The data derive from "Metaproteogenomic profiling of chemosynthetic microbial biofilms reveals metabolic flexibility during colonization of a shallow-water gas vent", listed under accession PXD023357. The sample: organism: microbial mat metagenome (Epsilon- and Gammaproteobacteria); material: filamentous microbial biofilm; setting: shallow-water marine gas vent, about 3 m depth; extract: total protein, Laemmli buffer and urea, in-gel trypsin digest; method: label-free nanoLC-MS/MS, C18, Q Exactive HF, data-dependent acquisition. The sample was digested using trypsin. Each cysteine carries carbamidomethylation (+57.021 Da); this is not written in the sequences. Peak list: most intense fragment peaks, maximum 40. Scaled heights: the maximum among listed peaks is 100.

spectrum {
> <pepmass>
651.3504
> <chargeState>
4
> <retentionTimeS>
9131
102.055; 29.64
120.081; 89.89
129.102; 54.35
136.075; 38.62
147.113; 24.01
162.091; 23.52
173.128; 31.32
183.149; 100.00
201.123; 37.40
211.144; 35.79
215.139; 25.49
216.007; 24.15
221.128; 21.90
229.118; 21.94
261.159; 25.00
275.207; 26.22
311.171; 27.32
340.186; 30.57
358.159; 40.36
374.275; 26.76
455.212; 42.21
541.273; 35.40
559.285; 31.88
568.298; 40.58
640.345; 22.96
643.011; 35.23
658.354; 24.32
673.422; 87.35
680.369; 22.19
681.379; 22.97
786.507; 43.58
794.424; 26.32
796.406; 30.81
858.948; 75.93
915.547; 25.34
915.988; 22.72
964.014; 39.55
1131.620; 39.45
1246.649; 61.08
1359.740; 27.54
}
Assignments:
102.055 → imm. E
120.081 → imm. F
129.102 → y1-H2O
147.113 → y1
173.128 → int(TV-CO)
183.149 → int(PI-CO)
201.123 → int(TV)
211.144 → int(PI)
221.128 → a2
229.118 → int(DL)
275.207 → y2
340.186 → int(PIE)
358.159 → int(IED)
374.275 → y3
455.212 → int(PIED)
559.285 → b6-H2O
568.298 → int(PIEDL)
643.011 → y17+++
658.354 → b7-H2O
673.422 → y6
680.369 → y12++
681.379 → int(PIEDLL)
786.507 → y7
794.424 → y14++
858.948 → y15++
915.547 → y8
964.014 → y17++
1131.620 → y10
1246.649 → y11
1359.740 → y12
Assignment: FTTVAGVPIEDLLDSEEIGEIVKK (99%)
Modified residues: none; Formula: C117H192N26O40; Theoretical neutral mass: 2601.3789 Da; Error: -2.5 ppm; Bond coverage: 12 of 23; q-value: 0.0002; Neutral mass: 2601.372 Da; Stretches of unproven order: F1-V7, P8-I9, D11-L12, S15-E16, G19-I21